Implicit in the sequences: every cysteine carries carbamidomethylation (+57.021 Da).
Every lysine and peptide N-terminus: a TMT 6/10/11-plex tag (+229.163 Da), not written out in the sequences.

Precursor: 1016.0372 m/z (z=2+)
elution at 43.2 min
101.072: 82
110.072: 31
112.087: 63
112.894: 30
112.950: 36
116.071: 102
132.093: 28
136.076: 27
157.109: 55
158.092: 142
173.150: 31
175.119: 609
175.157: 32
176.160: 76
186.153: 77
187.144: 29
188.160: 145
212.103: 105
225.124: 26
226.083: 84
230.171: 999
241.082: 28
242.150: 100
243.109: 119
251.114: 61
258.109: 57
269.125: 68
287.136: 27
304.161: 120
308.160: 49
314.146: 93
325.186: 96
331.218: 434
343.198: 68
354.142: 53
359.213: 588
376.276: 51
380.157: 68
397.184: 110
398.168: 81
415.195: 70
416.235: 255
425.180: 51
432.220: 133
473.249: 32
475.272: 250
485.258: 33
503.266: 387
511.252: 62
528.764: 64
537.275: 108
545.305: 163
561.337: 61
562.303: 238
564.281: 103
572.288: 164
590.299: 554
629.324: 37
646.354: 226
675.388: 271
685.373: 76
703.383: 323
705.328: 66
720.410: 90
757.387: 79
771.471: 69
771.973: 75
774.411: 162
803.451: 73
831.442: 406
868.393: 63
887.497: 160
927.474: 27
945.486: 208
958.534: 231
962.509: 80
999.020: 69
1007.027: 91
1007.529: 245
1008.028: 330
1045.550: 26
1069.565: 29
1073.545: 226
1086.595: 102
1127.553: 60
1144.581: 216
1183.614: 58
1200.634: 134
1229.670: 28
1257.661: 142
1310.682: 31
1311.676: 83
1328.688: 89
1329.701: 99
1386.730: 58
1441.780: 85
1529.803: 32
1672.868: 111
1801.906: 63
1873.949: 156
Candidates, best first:
1. EGSSLQNQALQTLQER | 0.99
Formula: C81[13C]4H144N25[15N]O31; Theoretical neutral mass: 2030.0595 Da; Bond coverage: 15 of 15; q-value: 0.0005; Protein match: Golgin subfamily A member 5 (Golga5, Q9QYE6); Measured neutral mass: 2030.060 Da; Stretches of unproven order: none
Peak assignments:
- 101.072: immonium Q
- 112.087: immonium R-17
- 157.109: y1-18
- 158.092: y1-17
- 175.119: y1
- 230.171: cleaved tag
- 242.150: internal LQ
- 243.109: internal QN
- 258.109: internal QE
- 287.136: y2-17
- 304.161: y2
- 314.146: internal NQA
- 325.186: internal LQT-18
- 331.218: a1
- 343.198: internal LQT
- 359.213: b1
- 415.195: y3-17
- 416.235: b2
- 432.220: y3
- 475.272: a3
- 485.258: b3-18
- 503.266: b3
- 545.305: y4
- 562.303: a4
- 572.288: b4-18
- 590.299: b4
- 629.324: y5-17
- 646.354: y5
- 675.388: a5
- 685.373: b5-18
- 703.383: b5
- 757.387: y6-17
- 774.411: y6
- 803.451: a6
- 831.442: b6
- 887.497: y7
- 927.474: b7-18
- 945.486: b7
- 958.534: y8
- 1007.027: precursor-18(2+)
- 1007.529: precursor-17(2+)
- 1008.028: precursor-17(2+) iso1
- 1045.550: a8
- 1069.565: y9-17
- 1073.545: b8
- 1086.595: y9
- 1127.553: b9-17
- 1144.581: b9
- 1183.614: y10-17
- 1200.634: y10
- 1229.670: a10
- 1257.661: b10
- 1310.682: y11-18
- 1311.676: y11-17
- 1328.688: y11
- 1329.701: y11 iso1
- 1441.780: y12
- 1672.868: y15

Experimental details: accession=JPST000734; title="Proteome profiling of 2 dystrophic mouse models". This sample is of Mus musculus origin. Experimental condition: strain: C57BL/6 background; material: tibialis anterior muscle; health: mixed: healthy and Duchenne muscular dystrophy models; multiplexed genotypes: wild type, mdx, mdx52 (3 mice each); fraction: IEF fraction 47. Proteins were subjected to digestion with trypsin. The fragmentation method was HCD, and the measurements were made on Q Exactive.